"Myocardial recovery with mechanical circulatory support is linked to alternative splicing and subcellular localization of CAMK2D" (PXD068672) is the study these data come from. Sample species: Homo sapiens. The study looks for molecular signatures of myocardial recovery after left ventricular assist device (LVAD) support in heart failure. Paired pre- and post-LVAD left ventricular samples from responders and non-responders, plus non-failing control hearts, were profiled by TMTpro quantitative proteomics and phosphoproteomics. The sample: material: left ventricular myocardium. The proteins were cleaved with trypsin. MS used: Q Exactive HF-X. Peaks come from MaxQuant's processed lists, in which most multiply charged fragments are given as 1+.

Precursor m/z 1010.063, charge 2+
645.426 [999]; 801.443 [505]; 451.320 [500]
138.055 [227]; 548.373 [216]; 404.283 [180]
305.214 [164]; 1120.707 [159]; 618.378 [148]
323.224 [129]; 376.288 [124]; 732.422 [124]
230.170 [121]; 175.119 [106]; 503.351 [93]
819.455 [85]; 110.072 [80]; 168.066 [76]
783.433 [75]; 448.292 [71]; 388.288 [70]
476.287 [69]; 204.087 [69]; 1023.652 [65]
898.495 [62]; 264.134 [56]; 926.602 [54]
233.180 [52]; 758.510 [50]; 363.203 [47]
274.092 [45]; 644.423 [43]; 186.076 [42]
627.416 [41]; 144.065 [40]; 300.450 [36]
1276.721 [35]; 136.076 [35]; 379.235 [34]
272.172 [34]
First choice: [TMTpro]-VVDNS[Phospho]PPPALPPK[TMTpro] - very high, 99%
Formula: C77[13C]14H150N17[15N]4O27P
Order not shown by the fragments: P8-A9
Explained peaks: 305.214 is whole tag | 363.203 is int PPPA | 376.288 is a1 | 379.235 is int PPAL | 404.283 is b1 | 451.320 is y1 | 476.287 is int PPPAL | 503.351 is b2 | 548.373 is y2 | 618.378 is b3 | 627.416 is y3-H2O | 645.426 is y3 | 732.422 is b4 | 758.510 is y4 | 801.443 is b5-H3PO4 | 898.495 is b6-H3PO4 | 926.602 is y6 | 1023.652 is y7 | 1120.707 is y8 | 1276.721 is b10-H3PO4